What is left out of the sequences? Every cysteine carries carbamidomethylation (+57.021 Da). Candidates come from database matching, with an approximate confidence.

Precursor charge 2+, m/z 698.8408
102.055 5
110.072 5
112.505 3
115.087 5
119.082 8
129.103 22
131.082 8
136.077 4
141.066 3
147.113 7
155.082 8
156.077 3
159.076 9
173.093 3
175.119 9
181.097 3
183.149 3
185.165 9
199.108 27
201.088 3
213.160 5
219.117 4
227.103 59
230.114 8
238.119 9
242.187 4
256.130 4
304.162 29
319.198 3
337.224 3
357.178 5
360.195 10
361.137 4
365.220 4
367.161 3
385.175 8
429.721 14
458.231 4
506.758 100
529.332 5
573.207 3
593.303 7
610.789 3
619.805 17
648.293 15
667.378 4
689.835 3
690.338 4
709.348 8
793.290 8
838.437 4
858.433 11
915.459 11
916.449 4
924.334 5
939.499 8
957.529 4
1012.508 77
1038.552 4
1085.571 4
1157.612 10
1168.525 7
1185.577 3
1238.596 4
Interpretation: GTPEPGPLGATDER 99%
Mods: none
Chemical formula: C58H93N17O23
Theoretical neutral mass: 1395.6630 Da
Precursor mass error: +2.9 ppm
Intensity explained: 70%
Cleavages seen: 8 of 13
Residues whose order the peaks leave open: G1-T2, P7-L8, G9-D12
Fragment assignments:
immonium E: 102.055
a2: 131.082
b2-H2O: 141.066
int. PG: 155.082
b2: 159.076
int. AT: 173.093
y1: 175.119
int. TP-H2O: 181.097
int. TP: 199.108
int. PE: 227.103
int. GAT: 230.114
b3-H2O: 238.119
b3: 256.130
y2: 304.162
a4: 357.178
int. PGPL: 365.220
b4-H2O: 367.161
b4: 385.175
y8++: 429.721
y9++: 458.231
y10++: 506.758
y12++: 619.805
y6: 648.293
p-H2O++: 689.835
p-H2O++ M+1: 690.338
y8: 858.433
y9: 915.459
y10: 1012.508
y12: 1238.596

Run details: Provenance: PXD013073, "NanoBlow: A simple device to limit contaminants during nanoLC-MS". Derived from Mus musculus. The digesting enzyme was trypsin. The instrument in this experiment was Q Exactive; ions were fragmented by HCD.